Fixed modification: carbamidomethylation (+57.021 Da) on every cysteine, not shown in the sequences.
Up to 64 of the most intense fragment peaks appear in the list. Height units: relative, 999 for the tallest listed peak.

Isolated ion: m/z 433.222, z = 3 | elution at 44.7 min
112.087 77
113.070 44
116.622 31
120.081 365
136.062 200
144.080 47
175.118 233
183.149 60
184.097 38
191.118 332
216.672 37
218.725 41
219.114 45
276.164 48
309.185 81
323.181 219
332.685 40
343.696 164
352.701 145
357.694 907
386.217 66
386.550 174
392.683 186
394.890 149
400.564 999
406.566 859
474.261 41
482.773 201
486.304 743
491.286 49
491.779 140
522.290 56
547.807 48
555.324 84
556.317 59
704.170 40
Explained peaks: 175.118 (y1) | 276.164 (y2) | 486.304 (y4) | 219.114 (b2) | 323.181 (b5²⁺) | 555.324 (y5-H3PO4) | 491.286 (y8-H3PO4²⁺) | 357.694 (b6-H3PO4²⁺) | 191.118 (a2) | 400.564 (precursor-H3PO4³⁺) | 112.087 (imm. R-NH3) | 120.081 (imm. F)
Possible peptides:
1. AFNRRS[+79.9663]PLTR [99%]
Bond coverage: 5 of 9; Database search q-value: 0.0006; Protein match: Zinc finger protein 460 (ZNF460, Q14592); Protein positions: 484-493; Measured neutral mass: 1296.644 Da; Residues whose order the peaks leave open: A1-F2, N3-R5, P7-L8

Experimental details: The sample originates from Homo sapiens. Enzyme used for proteolysis: trypsin. Peptides were fragmented with HCD and the spectra were recorded on Q Exactive Plus.